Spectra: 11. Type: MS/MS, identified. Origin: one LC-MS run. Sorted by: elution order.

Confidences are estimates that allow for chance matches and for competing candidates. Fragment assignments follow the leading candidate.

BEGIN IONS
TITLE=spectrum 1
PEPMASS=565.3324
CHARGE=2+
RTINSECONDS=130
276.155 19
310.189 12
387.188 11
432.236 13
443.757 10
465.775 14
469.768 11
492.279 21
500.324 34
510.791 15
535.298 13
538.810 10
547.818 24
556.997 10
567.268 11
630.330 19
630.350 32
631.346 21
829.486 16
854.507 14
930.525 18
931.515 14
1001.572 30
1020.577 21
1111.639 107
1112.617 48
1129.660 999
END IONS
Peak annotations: y(2) at 276.16; y(9) 2+ at 465.78; b(10) 2+ at 492.28; b(5) at 500.32; y(6) at 630.35; y(8) at 829.49; b(9) at 854.51; y(9) at 930.53; y(10) at 1001.57; precursor at 1129.66
Best candidate: KATAKPTGVEK [probable, 90%]
Chemical formula: C49H88N14O16
Error: -0.0 ppm
Intensity explained: 76%
Order not fixed by the main ion series: A4-K5, P6-V9

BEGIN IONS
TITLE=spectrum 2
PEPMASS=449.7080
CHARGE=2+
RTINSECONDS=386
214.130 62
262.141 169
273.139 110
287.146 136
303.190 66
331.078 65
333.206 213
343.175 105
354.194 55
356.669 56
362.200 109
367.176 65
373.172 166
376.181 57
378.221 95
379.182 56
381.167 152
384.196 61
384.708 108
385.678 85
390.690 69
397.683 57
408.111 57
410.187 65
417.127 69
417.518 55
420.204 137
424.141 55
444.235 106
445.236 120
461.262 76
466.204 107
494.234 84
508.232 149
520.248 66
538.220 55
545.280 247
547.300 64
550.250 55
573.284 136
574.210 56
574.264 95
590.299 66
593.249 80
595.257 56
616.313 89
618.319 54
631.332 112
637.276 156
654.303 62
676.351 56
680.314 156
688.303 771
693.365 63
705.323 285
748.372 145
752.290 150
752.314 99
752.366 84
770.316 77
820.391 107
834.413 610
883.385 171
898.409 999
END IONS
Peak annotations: b(2) at 214.13; y(2) at 262.14; a(3) at 333.21; y(3)-H2O at 373.17; b(4)-CH4SO at 444.24; b(4) at 508.23; y(4) at 538.22; b(5)-CH4SO at 573.28; b(5) at 637.28; b(6)-CH4SO at 688.30; b(6) at 752.31; precursor at 898.41
Best candidate: GRFM[Oxidation]EDK [probable, 90%]
Chemical formula: C37H59N11O13S
Error: -0.0 ppm
Intensity explained: 37%
Order not fixed by the main ion series: G1-R2

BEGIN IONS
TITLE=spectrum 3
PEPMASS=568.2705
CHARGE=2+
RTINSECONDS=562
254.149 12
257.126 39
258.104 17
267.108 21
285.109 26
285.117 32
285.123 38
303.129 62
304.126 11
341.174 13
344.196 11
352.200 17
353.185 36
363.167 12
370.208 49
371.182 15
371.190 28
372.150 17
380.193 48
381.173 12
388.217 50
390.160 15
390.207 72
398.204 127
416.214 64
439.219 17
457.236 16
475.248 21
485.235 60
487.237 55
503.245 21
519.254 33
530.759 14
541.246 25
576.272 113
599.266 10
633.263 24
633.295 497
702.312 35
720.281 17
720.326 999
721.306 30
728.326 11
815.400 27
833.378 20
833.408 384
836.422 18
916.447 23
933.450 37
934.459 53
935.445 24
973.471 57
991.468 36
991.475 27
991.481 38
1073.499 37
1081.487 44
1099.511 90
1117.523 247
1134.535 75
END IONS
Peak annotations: b(4)-H2O at 285.12; b(4) at 303.13; a(5) at 388.22; y(3) at 390.21; b(5)-H2O at 398.20; b(5) at 416.21; a(6) at 475.25; b(6)-H2O at 485.24; y(10)-H2O 2+ at 487.24; b(6) at 503.25; y(4) at 519.25; y(11)-H2O 2+ at 530.76; y(5) at 576.27; y(6) at 633.30; y(7)-H2O at 702.31; y(7) at 720.33; b(9)-H2O at 728.33; y(8)-H2O at 815.40; y(8) at 833.41; y(9)-H2O at 916.45; y(9) at 934.46; y(10)-H2O at 973.47; y(10) at 991.48
Best candidate: GSGTLSGGESQR [secure, 99%]
Chemical formula: C43H74N16O20
Error: -0.1 ppm
Intensity explained: 70%
Order not fixed by the main ion series: G1-S2, S10-R12

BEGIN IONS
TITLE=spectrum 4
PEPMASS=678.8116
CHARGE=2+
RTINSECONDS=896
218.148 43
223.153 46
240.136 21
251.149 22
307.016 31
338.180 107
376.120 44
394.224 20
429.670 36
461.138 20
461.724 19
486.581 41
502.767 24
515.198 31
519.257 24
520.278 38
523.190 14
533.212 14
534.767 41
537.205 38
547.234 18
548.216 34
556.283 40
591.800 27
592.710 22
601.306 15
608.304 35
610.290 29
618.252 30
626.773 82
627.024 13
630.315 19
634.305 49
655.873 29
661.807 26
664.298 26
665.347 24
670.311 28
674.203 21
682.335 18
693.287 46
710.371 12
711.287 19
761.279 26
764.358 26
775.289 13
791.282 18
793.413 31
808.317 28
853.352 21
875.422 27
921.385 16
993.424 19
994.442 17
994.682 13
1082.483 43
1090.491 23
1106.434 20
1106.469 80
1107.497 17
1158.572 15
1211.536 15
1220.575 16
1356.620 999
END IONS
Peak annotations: a(2) at 223.15; b(2) at 251.15; y(12) 2+ at 610.29; precursor-NH3 2+ at 670.31; y(6) at 693.29; y(7)-NH3 at 791.28; y(7) at 808.32; y(8) at 921.39; y(11) at 1106.47; precursor at 1356.62
Best candidate: HLGGAIDC[Carbamidomethyl]EGAEK [probable, 90%]
Chemical formula: C55H89N17O21S
Error: -3.9 ppm
Intensity explained: 47%
Order not fixed by the main ion series: G3-A5, C8-K13

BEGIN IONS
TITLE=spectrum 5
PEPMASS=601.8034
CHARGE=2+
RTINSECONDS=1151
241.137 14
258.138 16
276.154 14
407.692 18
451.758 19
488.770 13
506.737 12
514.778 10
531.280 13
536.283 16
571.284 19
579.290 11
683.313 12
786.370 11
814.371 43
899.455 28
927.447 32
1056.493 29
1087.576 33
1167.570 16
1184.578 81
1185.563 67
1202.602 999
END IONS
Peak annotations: y(2) at 276.15; b(7) 2+ at 407.69; b(5) at 571.28; b(6)-NH3 at 683.31; a(7) at 786.37; b(7) at 814.37; a(8) at 899.46; b(8) at 927.45; b(9) at 1056.49; y(9) at 1087.58; precursor at 1202.60
Best candidate: DADRLENLEK [probable, 90%]
Chemical formula: C49H83N15O20
Error: -1.4 ppm
Intensity explained: 81%
Order not fixed by the main ion series: A2-L5, E6-N7

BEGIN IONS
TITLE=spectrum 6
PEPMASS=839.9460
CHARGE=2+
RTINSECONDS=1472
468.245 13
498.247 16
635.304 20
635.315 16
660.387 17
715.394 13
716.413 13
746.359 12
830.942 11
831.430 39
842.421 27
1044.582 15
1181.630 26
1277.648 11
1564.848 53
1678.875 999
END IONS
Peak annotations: b(5) at 498.25; b(6) at 635.30; y(8) at 716.41; precursor-H2O 2+ at 830.94; precursor-NH3 2+ at 831.43; y(11) at 1044.58; y(12) at 1181.63; b(13) at 1277.65; y(15) at 1564.85; precursor at 1678.88
Best candidate: GGHFVHTLNGSGLAVGR [probable, 90%]
Chemical formula: C73H115N25O21
Error: +4.5 ppm
Intensity explained: 92%
Order not fixed by the main ion series: H3-V5, T7-N9, G10-L13, A14-R17

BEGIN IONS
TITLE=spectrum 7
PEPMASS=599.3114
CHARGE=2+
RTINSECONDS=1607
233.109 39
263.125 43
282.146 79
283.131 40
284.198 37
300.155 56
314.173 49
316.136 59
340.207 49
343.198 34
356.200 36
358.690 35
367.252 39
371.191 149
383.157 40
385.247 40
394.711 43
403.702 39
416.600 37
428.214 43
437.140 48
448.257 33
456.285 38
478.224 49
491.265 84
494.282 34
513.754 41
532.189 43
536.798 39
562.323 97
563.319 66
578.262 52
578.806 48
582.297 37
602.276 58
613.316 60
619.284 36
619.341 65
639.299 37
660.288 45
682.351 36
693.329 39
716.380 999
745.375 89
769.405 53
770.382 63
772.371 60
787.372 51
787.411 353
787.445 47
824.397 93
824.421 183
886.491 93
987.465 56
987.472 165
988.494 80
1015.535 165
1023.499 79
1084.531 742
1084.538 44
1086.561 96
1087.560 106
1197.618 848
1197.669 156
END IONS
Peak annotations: b(3)-H2O at 356.20; y(6)-H2O 2+ at 403.70; y(4) at 562.32; y(6) at 824.42; y(7) at 987.47; b(8) at 1023.50; y(8) at 1084.53; precursor at 1197.62
Best candidate: LPYFDHIHR [secure, 98%]
Chemical formula: C57H80N16O13
Error: -0.7 ppm
Intensity explained: 33%
Order not fixed by the main ion series: F4-D5, H6-H8

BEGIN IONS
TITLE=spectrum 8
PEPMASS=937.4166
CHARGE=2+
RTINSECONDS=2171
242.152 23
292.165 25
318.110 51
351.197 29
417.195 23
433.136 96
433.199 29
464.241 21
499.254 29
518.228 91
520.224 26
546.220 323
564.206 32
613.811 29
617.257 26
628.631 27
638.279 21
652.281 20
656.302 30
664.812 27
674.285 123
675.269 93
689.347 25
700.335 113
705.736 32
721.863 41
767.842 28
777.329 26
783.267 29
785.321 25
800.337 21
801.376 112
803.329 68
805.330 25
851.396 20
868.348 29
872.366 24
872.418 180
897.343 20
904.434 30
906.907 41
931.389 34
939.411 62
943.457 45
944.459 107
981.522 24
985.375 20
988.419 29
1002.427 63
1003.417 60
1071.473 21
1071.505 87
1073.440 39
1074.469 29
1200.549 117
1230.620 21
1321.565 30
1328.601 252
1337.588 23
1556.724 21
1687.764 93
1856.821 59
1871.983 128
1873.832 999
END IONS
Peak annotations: internal IQ at 242.15; b(3) at 318.11; y(3) at 351.20; b(4) at 433.14; internal IQEQ at 499.25; a(5) at 518.23; b(5) at 546.22; y(12)-NH3 2+ at 656.30; y(12) 2+ at 664.81; b(6) at 674.29; y(6) at 700.34; b(7)-H2O at 785.32; y(7) at 801.38; b(7) at 803.33; y(8) at 872.42; b(8) at 931.39; y(9) at 943.46; b(9)-NH3 at 985.38; b(9) at 1002.43; y(10) at 1071.51; b(10) at 1073.44; y(11) at 1200.55; y(12) at 1328.60; b(12) at 1337.59; y(14) at 1556.72; y(15) at 1687.76; precursor at 1873.83
Best candidate: GEMDIQEQAATYDAFGK [secure, 99%]
Chemical formula: C80H120N20O30S
Error: -0.7 ppm
Intensity explained: 70%
Order not fixed by the main ion series: G1-E2, D13-A14, F15-K17

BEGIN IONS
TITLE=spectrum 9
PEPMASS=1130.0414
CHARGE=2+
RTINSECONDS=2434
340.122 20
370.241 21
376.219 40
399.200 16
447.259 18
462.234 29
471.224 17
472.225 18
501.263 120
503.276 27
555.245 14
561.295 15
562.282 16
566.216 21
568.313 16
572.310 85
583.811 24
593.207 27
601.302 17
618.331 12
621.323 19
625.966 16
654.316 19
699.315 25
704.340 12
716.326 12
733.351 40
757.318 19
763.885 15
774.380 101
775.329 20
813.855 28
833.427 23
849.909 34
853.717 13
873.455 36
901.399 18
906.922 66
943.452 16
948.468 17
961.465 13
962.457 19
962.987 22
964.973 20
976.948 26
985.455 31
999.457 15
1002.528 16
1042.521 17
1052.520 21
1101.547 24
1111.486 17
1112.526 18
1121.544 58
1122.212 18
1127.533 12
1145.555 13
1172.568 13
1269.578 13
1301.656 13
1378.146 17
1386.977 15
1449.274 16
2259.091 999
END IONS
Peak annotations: b(3) at 376.22; b(4) at 447.26; internal YLAN at 462.23; y(5) at 501.26; b(5) at 561.30; y(6) at 572.31; b(6)-NH3 at 601.30; b(6) at 618.33; b(7)-NH3 at 716.33; b(7) at 733.35; y(16) 2+ at 763.89; y(8) at 774.38; y(18) 2+ at 849.91; y(9) at 873.46; y(19) 2+ at 906.92; b(10)-NH3 at 999.46; y(11) at 1101.55; precursor-NH3 2+ at 1121.54; b(13)-H2O at 1269.58; precursor at 2259.09
Best candidate: VYLANGDPEGAAEVVAMAPADAK [probable, 90%]
Chemical formula: C98H155N25O34S
Error: -9.1 ppm
Intensity explained: 68%
Order not fixed by the main ion series: V1-L3, P8-A12, E13-V14, A16-M17, P19-K23

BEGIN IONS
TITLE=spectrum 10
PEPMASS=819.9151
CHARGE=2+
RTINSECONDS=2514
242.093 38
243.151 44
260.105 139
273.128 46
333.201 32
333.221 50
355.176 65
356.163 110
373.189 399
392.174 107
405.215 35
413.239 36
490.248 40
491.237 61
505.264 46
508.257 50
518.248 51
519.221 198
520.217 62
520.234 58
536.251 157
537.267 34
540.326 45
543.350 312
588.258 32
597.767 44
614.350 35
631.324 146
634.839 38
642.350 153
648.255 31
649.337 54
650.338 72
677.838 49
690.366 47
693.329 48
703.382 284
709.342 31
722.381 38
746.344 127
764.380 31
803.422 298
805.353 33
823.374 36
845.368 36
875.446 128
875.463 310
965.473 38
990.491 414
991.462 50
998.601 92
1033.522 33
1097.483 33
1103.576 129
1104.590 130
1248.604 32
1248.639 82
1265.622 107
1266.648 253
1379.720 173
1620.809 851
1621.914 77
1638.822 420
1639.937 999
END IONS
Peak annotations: b(2)-H2O at 242.09; b(2) at 260.11; b(3)-H2O at 355.18; b(3)-NH3 at 356.16; b(3) at 373.19; internal IYLD at 505.26; a(4) at 508.26; b(4)-H2O at 518.25; b(4)-NH3 at 519.22; b(4) at 536.25; y(5) at 543.35; b(5)-H2O at 631.32; b(5) at 649.34; y(12) 2+ at 690.37; y(6) at 703.38; y(8) at 875.46; y(9) at 990.49; y(10) at 1103.58; y(11)-H2O at 1248.64; y(11) at 1266.65; y(12) at 1379.72; precursor at 1638.82
Best candidate: QMIYLDATC[Carbamidomethyl]PLVSK [secure, 99%]
Chemical formula: C72H119N17O22S2
Error: -0.0 ppm
Intensity explained: 47%
Order not fixed by the main ion series: Q1-M2, A7-T8, P10-K14

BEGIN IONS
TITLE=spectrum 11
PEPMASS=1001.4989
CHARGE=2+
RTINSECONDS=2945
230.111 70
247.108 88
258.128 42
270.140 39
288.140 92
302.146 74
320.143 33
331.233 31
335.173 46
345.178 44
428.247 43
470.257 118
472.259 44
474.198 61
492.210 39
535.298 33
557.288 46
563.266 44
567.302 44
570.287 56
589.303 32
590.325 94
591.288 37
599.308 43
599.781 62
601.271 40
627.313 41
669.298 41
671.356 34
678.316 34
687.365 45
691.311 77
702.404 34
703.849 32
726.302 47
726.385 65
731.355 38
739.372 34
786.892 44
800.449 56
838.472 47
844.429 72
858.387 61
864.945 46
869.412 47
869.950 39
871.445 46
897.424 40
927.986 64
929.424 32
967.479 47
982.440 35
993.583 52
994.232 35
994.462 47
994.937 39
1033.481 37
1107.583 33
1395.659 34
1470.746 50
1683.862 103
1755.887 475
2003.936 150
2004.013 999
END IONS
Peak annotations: y(2) at 247.11; b(3) at 270.14; b(5) at 470.26; b(12)-NH3 2+ at 589.30; b(6) at 599.31; b(13) 2+ at 671.36; b(17)-NH3 2+ at 869.95; b(14) at 1470.75; b(17) at 1755.89
Best candidate: APTSIEGPDGLRFETIAPM [probable, 90%]
Chemical formula: C88H140N22O29S
Error: -2.2 ppm
Intensity explained: 20%
Order not fixed by the main ion series: A1-T3, S4-I5, G7-F13, T15-A17, P18-M19

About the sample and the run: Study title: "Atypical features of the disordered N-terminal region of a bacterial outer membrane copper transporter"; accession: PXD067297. Biological source: Caulobacter vibrioides NA1000. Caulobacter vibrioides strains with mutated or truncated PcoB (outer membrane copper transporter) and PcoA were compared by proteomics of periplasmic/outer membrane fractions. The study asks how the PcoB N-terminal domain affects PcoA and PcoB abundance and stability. Conditions of this sample: strain: NA1000; medium: PYE. Protease for the digest: trypsin. The instrument was timsTOF Pro.